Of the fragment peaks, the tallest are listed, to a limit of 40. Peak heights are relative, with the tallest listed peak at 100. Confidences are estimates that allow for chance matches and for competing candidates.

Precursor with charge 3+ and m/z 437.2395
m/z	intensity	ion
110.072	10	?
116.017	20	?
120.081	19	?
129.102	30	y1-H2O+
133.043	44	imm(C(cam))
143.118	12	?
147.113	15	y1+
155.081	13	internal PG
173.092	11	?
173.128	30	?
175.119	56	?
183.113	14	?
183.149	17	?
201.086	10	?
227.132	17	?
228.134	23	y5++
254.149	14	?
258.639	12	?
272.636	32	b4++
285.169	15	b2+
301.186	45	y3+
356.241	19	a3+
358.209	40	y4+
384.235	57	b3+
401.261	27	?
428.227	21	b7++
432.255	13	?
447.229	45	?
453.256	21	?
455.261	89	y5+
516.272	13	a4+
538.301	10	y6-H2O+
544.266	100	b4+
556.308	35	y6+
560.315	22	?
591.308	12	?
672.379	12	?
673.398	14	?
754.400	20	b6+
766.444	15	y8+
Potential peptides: {"RQVC[Carbamidomethyl]PLTPGPGK": 0.99}
Modified residues: carbamidomethylation on C4 | Error: -0.4 ppm | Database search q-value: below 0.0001 | Species: Mus musculus | Measured neutral mass: 1308.697 Da | Residues whose order the peaks leave open: R1-Q2, P5-L6, P10-G11

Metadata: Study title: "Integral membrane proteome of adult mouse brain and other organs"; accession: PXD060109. The sample was obtained from Mus musculus. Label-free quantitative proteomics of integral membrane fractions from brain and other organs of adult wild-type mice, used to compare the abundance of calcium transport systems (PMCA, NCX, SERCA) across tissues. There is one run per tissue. Sample details: genotype: wild type; material: kidney; extract: integral membrane fraction (carbonate-extracted); time: adult. Cleaved with trypsin.